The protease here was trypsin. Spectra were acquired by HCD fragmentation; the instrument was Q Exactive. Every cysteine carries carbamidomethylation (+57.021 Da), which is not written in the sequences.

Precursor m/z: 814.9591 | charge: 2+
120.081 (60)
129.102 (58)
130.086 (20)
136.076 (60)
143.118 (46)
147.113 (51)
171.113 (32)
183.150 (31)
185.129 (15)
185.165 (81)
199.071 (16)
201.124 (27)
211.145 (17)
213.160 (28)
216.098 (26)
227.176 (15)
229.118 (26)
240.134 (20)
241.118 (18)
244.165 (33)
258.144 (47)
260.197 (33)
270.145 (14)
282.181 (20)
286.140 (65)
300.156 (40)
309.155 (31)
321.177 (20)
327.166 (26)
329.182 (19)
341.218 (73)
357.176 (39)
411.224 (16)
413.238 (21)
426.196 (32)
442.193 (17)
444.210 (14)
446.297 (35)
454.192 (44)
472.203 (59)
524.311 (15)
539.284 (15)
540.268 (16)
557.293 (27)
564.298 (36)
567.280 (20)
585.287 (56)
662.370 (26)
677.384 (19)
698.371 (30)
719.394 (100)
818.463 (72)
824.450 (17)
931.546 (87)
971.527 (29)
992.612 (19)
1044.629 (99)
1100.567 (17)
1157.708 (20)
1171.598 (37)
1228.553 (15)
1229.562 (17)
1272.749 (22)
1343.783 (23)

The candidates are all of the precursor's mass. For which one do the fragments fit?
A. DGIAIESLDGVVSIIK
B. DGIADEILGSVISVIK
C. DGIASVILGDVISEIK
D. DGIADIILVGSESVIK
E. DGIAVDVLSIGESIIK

D (DGIADIILVGSESVIK).

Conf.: secure
Matched peaks: 129.10 y1-H2O+, 130.09 y1-NH3+, 143.12 internal GI-CO, 147.11 y1+, 171.11 internal GI, 185.13 internal IA, 185.17 internal LV-CO, 201.12 internal DI-CO, 213.16 internal LV, 227.18 internal II, 229.12 internal DI, 258.14 a3+, 260.20 y2+, 286.14 b3+, 300.16 internal IAD, 329.18 a4+, 357.18 b4+, 413.24 internal IADI, 444.21 a5+, 446.30 y4+, 454.19 b5-H2O+, 472.20 b5+, 557.29 a6+, 567.28 b6-H2O+, 585.29 b6+, 662.37 y6+, 698.37 b7+, 719.39 y7+, 818.46 y8+, 931.55 y9+, 1044.63 y10+, 1157.71 y11+, 1272.75 y12+, 1343.78 y13+